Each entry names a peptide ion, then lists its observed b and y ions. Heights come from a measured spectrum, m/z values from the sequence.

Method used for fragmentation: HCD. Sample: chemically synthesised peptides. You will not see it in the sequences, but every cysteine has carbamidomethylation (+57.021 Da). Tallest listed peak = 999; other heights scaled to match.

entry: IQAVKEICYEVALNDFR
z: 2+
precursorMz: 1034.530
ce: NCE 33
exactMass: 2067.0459
mz: [175.119, 242.150, 313.187, 322.187, 412.255, 437.214, 540.350, 551.257, 664.341, 669.393, 735.378, 782.477, 828.906, 834.447, 878.440, 913.959, 942.508, 963.489, 977.988, 1126.553, 1234.614, 1286.583, 1333.682, 1399.667, 1404.719, 1528.710, 1656.805, 1755.873, 1826.911]
rel_int: [90, 559, 999, 679, 190, 40, 20, 70, 100, 280, 230, 120, 250, 200, 100, 110, 30, 170, 60, 240, 30, 619, 10, 410, 20, 410, 220, 30, 30]
assignment: ["y1+", "b2+", "b3+", "y2+", "b4+", "y3+", "b5+", "y4+", "y5+", "b6+", "y6+", "b7+", "y13++", "y7+", "y14++", "y15++", "b8+", "y8+", "y16++", "y9+", "b10+", "y10+", "b11+", "y11+", "b12+", "y12+", "y13+", "y14+", "y15+"]

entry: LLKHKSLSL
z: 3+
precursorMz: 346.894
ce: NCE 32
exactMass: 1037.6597
mz: [110.071, 132.102, 219.134, 227.175, 342.706, 354.232, 406.753, 410.774, 454.290, 463.295, 547.345, 684.404, 707.456, 812.499]
rel_int: [749, 999, 430, 130, 80, 140, 140, 50, 120, 110, 120, 280, 110, 70]
assignment: ["immonium H", "y1+", "y2+", "b2+", "y6++", "b6++", "y7++", "b7++", "b8++", "y8++", "y5+", "y6+", "b6+", "y7+"]

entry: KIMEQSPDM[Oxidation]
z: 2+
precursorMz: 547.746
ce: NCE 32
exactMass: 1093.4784
mz: [166.053, 242.186, 281.080, 373.227, 378.133, 465.165, 502.269, 630.328, 717.360, 814.413, 929.440]
rel_int: [799, 60, 350, 120, 999, 370, 70, 100, 280, 30, 290]
assignment: ["y1+", "b2+", "y2+", "b3+", "y3+", "y4+", "b4+", "b5+", "b6+", "b7+", "b8+"]

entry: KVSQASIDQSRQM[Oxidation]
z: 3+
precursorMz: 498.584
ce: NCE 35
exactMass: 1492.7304
mz: [166.053, 228.171, 257.653, 269.126, 294.112, 301.169, 315.203, 333.155, 390.669, 415.224, 443.261, 447.211, 450.213, 479.254, 514.298, 526.245, 537.245, 600.820, 601.330, 664.849, 665.304, 683.325, 714.414, 780.331, 829.441, 893.415]
rel_int: [526, 64, 43, 32, 54, 161, 43, 43, 86, 21, 193, 54, 183, 32, 322, 11, 999, 86, 709, 32, 311, 21, 193, 784, 86, 64]
assignment: ["y1+", "b2+", "b5++", "y4++", "y2+", "b6++", "b3+", "y5++", "y6++", "b8++", "b4+", "y7++", "y3+", "b9++", "b5+", "y9++", "y4+", "b11++", "b6+", "b12++", "y5+", "y12++", "b7+", "y6+", "b8+", "y7+"]